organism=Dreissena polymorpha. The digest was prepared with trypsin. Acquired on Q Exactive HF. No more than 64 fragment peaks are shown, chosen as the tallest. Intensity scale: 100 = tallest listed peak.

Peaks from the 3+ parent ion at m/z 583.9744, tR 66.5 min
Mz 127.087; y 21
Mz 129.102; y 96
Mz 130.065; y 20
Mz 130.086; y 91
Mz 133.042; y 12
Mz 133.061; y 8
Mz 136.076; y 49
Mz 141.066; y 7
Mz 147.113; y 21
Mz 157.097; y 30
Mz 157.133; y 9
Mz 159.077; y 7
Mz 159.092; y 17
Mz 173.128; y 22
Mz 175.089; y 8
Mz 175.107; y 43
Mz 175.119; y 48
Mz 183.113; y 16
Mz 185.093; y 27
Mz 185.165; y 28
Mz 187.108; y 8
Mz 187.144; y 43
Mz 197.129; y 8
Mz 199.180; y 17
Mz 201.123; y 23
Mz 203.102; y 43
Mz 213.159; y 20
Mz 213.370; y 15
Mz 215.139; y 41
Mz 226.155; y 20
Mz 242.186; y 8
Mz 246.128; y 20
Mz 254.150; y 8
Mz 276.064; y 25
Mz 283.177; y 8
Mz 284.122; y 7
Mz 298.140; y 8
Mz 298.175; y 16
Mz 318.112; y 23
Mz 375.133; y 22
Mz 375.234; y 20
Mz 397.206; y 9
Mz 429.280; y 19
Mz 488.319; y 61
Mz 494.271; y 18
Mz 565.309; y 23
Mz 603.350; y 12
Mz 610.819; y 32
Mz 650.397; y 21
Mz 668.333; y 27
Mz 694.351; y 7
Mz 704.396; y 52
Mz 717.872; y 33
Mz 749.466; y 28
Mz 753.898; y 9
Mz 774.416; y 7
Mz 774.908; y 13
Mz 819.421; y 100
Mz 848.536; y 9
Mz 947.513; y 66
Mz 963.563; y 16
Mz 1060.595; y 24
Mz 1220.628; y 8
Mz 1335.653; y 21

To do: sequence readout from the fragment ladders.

The precursor at m/z 583.9744, charge 3+, has a neutral mass of 1748.901 Da.

y series, C-terminal residue first, counted from water plus a proton (19.018):
y1 175.119: +156.101 = R
y3 375.234: +200.115 = perhaps L/I + S, or T + V (order unknown)
y4 488.319: +113.085 = L/I
y5 603.350: +115.031 = D
y6 704.396: +101.046 = T
y7 819.421: +115.025 = D
y8 947.513: +128.092 = K
y9 1060.595: +113.082 = L/I
y10 1220.628: +160.033 = C(+57.02)
y11 1335.653: +115.025 = D
Delta (MH+ - last y): 414.26 = a gap of unknown composition

These steps get as far as [414.26]DC[Carbamidomethyl]LKDTDL[200.115]R, leaving the gaps open. I and L are not distinguished.

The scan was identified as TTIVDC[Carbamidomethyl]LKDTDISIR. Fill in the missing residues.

414.26 = TTIV (calculated 414.248)
200.115 = SI (calculated 200.116)
Its calculated mass is 1748.898 Da, and the precursor gives 1748.901.

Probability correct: 99%
Matched peaks: 133.04 immonium C(cam); 173.13 internal IS-CO; 175.11 a2; 175.12 y1; 183.11 internal IS-H2O; 185.09 b2-H2O; 185.17 internal IV-CO; 187.14 internal TI-CO; 197.13 internal TI-H2O; 201.12 internal IS; 203.10 b2; 213.16 internal IV; 215.14 internal TI; 242.19 internal LK; 276.06 internal DC[Carbamidomethyl]; 298.18 b3-H2O; 375.13 internal VDC[Carbamidomethyl]; 375.23 y3; 488.32 y4; 603.35 y5; 610.82 y10++; 668.33 y11++; 704.40 y6; 717.87 y12++; 774.42 y13++; 819.42 y7; 947.51 y8; 1060.60 y9; 1220.63 y10; 1335.65 y11